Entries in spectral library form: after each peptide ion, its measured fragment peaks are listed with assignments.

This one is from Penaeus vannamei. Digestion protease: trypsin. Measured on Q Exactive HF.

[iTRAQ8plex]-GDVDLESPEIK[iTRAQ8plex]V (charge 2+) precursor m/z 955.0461
(110.071, 928) / (136.076, 223) / (141.093, 280) / (143.101, 355) /
(145.098, 418) / (145.110, 212) / (147.109, 246) / (157.096, 146) /
(158.080, 143) / (163.111, 203) / (175.119, 260) / (188.110, 169) /
(201.182, 999) / (203.183, 336) / (205.189, 151) / (219.192, 727) /
(221.193, 261) / (253.077, 141) / (267.108, 208) / (305.207, 331) /
(323.218, 215) / (362.228, 169) "b1" / (376.241, 382) / (418.291, 158) /
(451.312, 426) / (475.311, 169) / (477.257, 550) "b2" / (486.284, 136) /
(546.345, 146) / (550.384, 179) "y2" / (576.332, 135) "b3" / (691.352, 487) "b4" /
(804.449, 127) "b5" / (812.403, 220) / (889.561, 173) "y5" / (911.457, 238) /
(933.480, 237) "b6" / (937.514, 191) / (1020.513, 197) "b7" / (1604.874, 178)
Assignment confidence: 99%

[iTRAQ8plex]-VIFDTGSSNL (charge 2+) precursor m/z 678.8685
(102.055, 178) / (104.053, 221) / (110.072, 999) / (130.065, 227) /
(132.102, 199) "y1" / (136.076, 755) / (139.087, 252) / (141.093, 445) /
(143.101, 198) / (145.099, 278) / (147.110, 446) / (149.117, 203) /
(157.097, 177) / (159.092, 316) / (160.087, 170) / (163.111, 165) /
(169.097, 154) / (175.119, 284) / (183.150, 156) / (188.071, 169) /
(201.183, 593) / (203.184, 515) / (205.191, 269) / (219.193, 610) /
(221.194, 446) / (223.201, 240) / (229.118, 172) "y2-NH3" / (253.079, 456) /
(283.139, 165) / (305.207, 541) / (323.217, 215) / (404.275, 928) "b1" /
(418.292, 468) / (451.315, 833) / (502.307, 162) / (517.359, 637) "b2" /
(664.430, 189) "b3" / (696.417, 170) / (779.456, 309) "b4" / (886.495, 180)
Assignment confidence: 99%

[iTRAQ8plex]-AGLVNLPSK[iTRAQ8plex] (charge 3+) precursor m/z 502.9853
(110.071, 129) / (136.076, 86) / (141.093, 76) / (143.099, 68) /
(145.099, 85) / (149.045, 226) / (157.096, 83) / (158.081, 78) /
(159.091, 71) / (159.104, 72) / (160.087, 132) / (163.097, 76) /
(167.055, 445) / (175.119, 95) / (201.182, 152) / (203.183, 91) /
(219.193, 177) / (221.194, 100) / (239.094, 140) / (253.078, 90) /
(281.050, 144) / (299.061, 999) / (305.208, 105) / (318.204, 144) "y3(2+)" /
(323.214, 71) / (344.976, 279) / (359.028, 180) / (376.245, 133) "b1" /
(415.036, 286) / (433.268, 142) "b2" / (451.315, 297) "y1" / (453.766, 96) /
(475.313, 308) / (538.347, 166) "y2" / (546.353, 288) "b3" / (574.381, 181) /
(635.400, 307) "y3" / (645.421, 283) "b4" / (759.462, 691) "b5" / (906.529, 88)
Assignment confidence: 99%